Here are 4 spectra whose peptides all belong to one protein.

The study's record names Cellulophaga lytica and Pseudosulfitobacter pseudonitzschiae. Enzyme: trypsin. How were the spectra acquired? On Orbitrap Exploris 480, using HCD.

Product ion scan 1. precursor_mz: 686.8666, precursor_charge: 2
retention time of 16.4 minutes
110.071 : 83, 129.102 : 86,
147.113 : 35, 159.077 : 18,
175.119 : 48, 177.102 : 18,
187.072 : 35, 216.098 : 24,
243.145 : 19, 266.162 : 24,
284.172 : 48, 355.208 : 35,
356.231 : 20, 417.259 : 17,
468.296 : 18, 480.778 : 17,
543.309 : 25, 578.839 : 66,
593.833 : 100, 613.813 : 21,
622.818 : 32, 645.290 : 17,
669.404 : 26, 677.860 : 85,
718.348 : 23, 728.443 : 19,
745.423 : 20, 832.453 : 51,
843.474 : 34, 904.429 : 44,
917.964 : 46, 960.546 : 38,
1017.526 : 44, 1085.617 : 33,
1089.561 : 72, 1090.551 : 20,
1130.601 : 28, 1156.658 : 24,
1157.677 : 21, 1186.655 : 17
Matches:
* GETGGKDFILAHK 99%
Labelled peaks:
110.071 : 83 [imm(H)], 129.102 : 86 [y1-H2O],
147.113 : 35 [y1], 159.077 : 18 [a2],
175.119 : 48 [none], 177.102 : 18 [none],
187.072 : 35 [b2], 216.098 : 24 [internal TGG],
243.145 : 19 [internal GGK], 266.162 : 24 [y2-H2O],
284.172 : 48 [y2], 355.208 : 35 [y3],
356.231 : 20 [none], 417.259 : 17 [none],
468.296 : 18 [y4], 480.778 : 17 [none],
543.309 : 25 [y10^2], 578.839 : 66 [none],
593.833 : 100 [y11^2], 613.813 : 21 [b12^2],
622.818 : 32 [none], 645.290 : 17 [b7],
669.404 : 26 [none], 677.860 : 85 [precursor-H2O^2],
718.348 : 23 [none], 728.443 : 19 [y6],
745.423 : 20 [none], 832.453 : 51 [none],
843.474 : 34 [y7], 904.429 : 44 [none],
917.964 : 46 [none], 960.546 : 38 [none],
1017.526 : 44 [none], 1085.617 : 33 [y10],
1089.561 : 72 [b11], 1090.551 : 20 [none],
1130.601 : 28 [none], 1156.658 : 24 [none],
1157.677 : 21 [none], 1186.655 : 17 [y11]

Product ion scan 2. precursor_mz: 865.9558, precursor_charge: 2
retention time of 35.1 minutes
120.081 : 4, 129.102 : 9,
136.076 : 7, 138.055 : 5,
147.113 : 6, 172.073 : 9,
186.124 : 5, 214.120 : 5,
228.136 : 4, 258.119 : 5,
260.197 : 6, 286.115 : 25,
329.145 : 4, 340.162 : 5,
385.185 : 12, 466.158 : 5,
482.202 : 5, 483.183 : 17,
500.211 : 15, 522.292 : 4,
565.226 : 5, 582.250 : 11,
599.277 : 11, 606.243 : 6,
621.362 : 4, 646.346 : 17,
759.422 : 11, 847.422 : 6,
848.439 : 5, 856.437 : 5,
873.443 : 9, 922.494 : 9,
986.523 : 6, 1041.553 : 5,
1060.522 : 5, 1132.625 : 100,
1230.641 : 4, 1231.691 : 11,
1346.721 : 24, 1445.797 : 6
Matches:
* NGNVDVPLYIGAEEIK 99%
Labelled peaks:
120.081 : 4 [none], 129.102 : 9 [y1-H2O],
136.076 : 7 [imm(Y)], 138.055 : 5 [none],
147.113 : 6 [y1], 172.073 : 9 [b2],
186.124 : 5 [internal NV-CO], 214.120 : 5 [internal NV],
228.136 : 4 [none], 258.119 : 5 [a3],
260.197 : 6 [y2], 286.115 : 25 [b3],
329.145 : 4 [internal NVD], 340.162 : 5 [none],
385.185 : 12 [b4], 466.158 : 5 [none],
482.202 : 5 [b5-H2O], 483.183 : 17 [b5-NH3],
500.211 : 15 [b5], 522.292 : 4 [none],
565.226 : 5 [none], 582.250 : 11 [b6-NH3],
599.277 : 11 [b6], 606.243 : 6 [none],
621.362 : 4 [none], 646.346 : 17 [y6],
759.422 : 11 [y7], 847.422 : 6 [none],
848.439 : 5 [none], 856.437 : 5 [none],
873.443 : 9 [none], 922.494 : 9 [y8],
986.523 : 6 [none], 1041.553 : 5 [none],
1060.522 : 5 [none], 1132.625 : 100 [y10],
1230.641 : 4 [none], 1231.691 : 11 [y11],
1346.721 : 24 [y12], 1445.797 : 6 [y13]

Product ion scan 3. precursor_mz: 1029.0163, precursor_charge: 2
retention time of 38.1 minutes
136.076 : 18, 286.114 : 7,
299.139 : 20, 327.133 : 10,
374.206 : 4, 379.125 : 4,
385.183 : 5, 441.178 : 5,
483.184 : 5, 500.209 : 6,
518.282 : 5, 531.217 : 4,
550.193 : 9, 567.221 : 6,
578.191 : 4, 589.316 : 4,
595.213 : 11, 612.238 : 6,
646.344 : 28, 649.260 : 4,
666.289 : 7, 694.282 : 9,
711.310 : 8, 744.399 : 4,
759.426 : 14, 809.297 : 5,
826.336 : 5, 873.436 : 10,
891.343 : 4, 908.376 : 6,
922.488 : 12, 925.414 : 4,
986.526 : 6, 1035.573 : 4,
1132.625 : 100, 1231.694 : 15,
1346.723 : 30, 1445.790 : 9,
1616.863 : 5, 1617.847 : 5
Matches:
* YYNGNVDVPLYIGAEEIK 99%
Labelled peaks:
136.076 : 18 [imm(Y)], 286.114 : 7 [internal NGN],
299.139 : 20 [a2], 327.133 : 10 [b2],
374.206 : 4 [internal PLY], 379.125 : 4 [none],
385.183 : 5 [internal NGNV], 441.178 : 5 [b3],
483.184 : 5 [none], 500.209 : 6 [none],
518.282 : 5 [y4], 531.217 : 4 [none],
550.193 : 9 [none], 567.221 : 6 [none],
578.191 : 4 [none], 589.316 : 4 [y5],
595.213 : 11 [b5-NH3], 612.238 : 6 [b5],
646.344 : 28 [y6], 649.260 : 4 [none],
666.289 : 7 [none], 694.282 : 9 [b6-NH3],
711.310 : 8 [b6], 744.399 : 4 [none],
759.426 : 14 [y7], 809.297 : 5 [none],
826.336 : 5 [b7], 873.436 : 10 [none],
891.343 : 4 [none], 908.376 : 6 [b8-NH3],
922.488 : 12 [y8], 925.414 : 4 [b8],
986.526 : 6 [none], 1035.573 : 4 [y9],
1132.625 : 100 [y10], 1231.694 : 15 [y11],
1346.723 : 30 [y12], 1445.790 : 9 [y13],
1616.863 : 5 [y15], 1617.847 : 5 [none]

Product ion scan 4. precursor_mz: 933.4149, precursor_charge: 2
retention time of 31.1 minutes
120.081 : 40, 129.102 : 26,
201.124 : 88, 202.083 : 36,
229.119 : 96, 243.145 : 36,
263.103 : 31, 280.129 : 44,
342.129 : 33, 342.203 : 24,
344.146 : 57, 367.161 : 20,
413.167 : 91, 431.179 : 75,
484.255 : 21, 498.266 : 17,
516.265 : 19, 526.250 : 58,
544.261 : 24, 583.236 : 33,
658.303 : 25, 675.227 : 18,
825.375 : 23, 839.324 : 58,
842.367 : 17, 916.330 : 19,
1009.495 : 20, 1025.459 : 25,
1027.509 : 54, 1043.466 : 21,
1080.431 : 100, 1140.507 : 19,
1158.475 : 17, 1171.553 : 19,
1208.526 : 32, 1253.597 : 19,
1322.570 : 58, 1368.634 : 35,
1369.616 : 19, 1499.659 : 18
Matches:
* DLDSINKPGSPEDMSNF 99%
Labelled peaks:
120.081 : 40 [imm(F)], 129.102 : 26 [none],
201.124 : 88 [a2], 202.083 : 36 [internal SN],
229.119 : 96 [b2], 243.145 : 36 [internal NK],
263.103 : 31 [y2-NH3], 280.129 : 44 [y2],
342.129 : 33 [internal PED], 342.203 : 24 [none],
344.146 : 57 [b3], 367.161 : 20 [y3],
413.167 : 91 [b4-H2O], 431.179 : 75 [b4],
484.255 : 21 [none], 498.266 : 17 [none],
516.265 : 19 [a5], 526.250 : 58 [b5-H2O],
544.261 : 24 [b5], 583.236 : 33 [internal PGSPED],
658.303 : 25 [b6], 675.227 : 18 [none],
825.375 : 23 [none], 839.324 : 58 [y7],
842.367 : 17 [b16-NH3^2], 916.330 : 19 [none],
1009.495 : 20 [b10-H2O], 1025.459 : 25 [none],
1027.509 : 54 [b10], 1043.466 : 21 [none],
1080.431 : 100 [y10], 1140.507 : 19 [none],
1158.475 : 17 [none], 1171.553 : 19 [none],
1208.526 : 32 [y11], 1253.597 : 19 [b12],
1322.570 : 58 [y12], 1368.634 : 35 [b13],
1369.616 : 19 [none], 1499.659 : 18 [b14]

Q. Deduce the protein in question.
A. L-glutamate gamma-semialdehyde dehydrogenase (Celly_0635, F0RB68, Cellulophaga lytica).

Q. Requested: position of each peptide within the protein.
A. YYNGNVDVPLYIGAEEIK (36-53), NGNVDVPLYIGAEEIK (38-53), GETGGKDFILAHK (292-304), DLDSINKPGSPEDMSNF (350-366).

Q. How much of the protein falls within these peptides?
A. 48 of 542 residues covered (9%).